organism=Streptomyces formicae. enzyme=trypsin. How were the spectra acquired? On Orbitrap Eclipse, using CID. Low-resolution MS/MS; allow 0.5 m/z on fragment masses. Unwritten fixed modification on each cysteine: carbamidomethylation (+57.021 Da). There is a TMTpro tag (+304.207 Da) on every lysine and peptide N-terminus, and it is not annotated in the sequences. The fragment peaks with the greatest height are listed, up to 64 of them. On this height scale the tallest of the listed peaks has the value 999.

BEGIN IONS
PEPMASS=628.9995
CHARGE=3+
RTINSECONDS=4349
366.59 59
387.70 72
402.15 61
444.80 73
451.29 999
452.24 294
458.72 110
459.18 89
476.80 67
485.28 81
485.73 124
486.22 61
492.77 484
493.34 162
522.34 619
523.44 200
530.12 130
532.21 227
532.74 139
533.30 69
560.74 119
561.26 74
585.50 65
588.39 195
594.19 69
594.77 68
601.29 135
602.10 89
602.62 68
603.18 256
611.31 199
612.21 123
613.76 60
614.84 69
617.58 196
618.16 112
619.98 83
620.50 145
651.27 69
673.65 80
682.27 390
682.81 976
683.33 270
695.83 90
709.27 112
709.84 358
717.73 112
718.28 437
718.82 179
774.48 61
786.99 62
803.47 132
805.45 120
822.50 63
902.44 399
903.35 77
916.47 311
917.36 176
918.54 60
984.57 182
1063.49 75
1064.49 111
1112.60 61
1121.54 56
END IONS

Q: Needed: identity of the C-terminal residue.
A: Lysine, i.e. K.

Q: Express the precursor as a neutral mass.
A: Neutral mass: 1883.977 Da; formula: (m/z − 1.00728) × 3.

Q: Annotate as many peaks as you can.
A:
451.29: y1
682.81: b9 2+
522.34: y2
718.28: b10 2+
916.47: b5
532.21: b6 2+
523.44: y2 isotope
917.36: b5 isotope
485.73: y6 2+
560.74: b7 2+
618.16: b8 2+
458.72: b5 2+
1063.49: b6
651.27: y3
822.50: y5

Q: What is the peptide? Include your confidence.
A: M[Oxidation]FGPYFGNEAK, probability 0.99

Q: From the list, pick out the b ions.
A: b5, b6, b7, b8, b9 and b10.

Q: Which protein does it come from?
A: Peptidase (J4032_33075, A0ABY3WYN5), residues 311 to 321 (shared; other genes: 1).

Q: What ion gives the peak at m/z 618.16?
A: The signal at m/z 618.16 corresponds to b8 2+, namely the first 8 residues (MFGPYFGN), charge 2+.